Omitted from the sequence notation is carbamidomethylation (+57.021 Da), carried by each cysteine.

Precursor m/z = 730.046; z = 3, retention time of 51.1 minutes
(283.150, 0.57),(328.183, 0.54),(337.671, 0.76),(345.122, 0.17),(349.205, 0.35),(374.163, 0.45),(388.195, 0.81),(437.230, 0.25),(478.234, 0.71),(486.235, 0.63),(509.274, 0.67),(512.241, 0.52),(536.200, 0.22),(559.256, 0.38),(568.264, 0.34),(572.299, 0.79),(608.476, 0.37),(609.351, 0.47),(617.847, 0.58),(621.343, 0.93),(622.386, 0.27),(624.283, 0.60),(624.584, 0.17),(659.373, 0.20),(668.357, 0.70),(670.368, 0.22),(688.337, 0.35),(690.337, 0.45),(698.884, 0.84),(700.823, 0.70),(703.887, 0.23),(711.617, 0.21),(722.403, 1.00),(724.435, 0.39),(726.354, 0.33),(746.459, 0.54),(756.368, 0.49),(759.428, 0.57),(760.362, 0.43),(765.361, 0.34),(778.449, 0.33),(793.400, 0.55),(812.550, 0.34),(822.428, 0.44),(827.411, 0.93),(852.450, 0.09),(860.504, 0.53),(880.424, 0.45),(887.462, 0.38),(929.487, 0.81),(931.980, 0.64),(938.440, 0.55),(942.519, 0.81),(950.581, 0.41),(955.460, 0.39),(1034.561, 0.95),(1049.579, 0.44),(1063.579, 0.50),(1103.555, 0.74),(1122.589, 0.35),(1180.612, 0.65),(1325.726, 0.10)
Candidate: GATASALYGYLAGNGVLM(+15.99)ITTK, 0.90
Mods: oxidation on M18
Theoretical neutral mass: 2187.1246 Da
Explained intensity: 16%
Backbone bonds with an ion: 6 of 21
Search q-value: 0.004
Protein's organism: Flavobacterium johnsoniae
Order taken from the database: G1-L7, Y8-G9, L11-A12, G13-V16, L17-I19, T20-K22
Explained peaks:
m/z 722.403: y6+
m/z 698.884: y13++
m/z 572.299: b7+
m/z 1103.555: y11-NH3+
m/z 860.504: y8-H2O+
m/z 1049.579: y10+
m/z 955.460: b10+
m/z 349.205: y3+

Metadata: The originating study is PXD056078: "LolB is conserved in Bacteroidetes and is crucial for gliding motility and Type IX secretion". The sample originates from Flavobacterium johnsoniae. The protease here was trypsin. Instrument of acquisition: timsTOF Pro.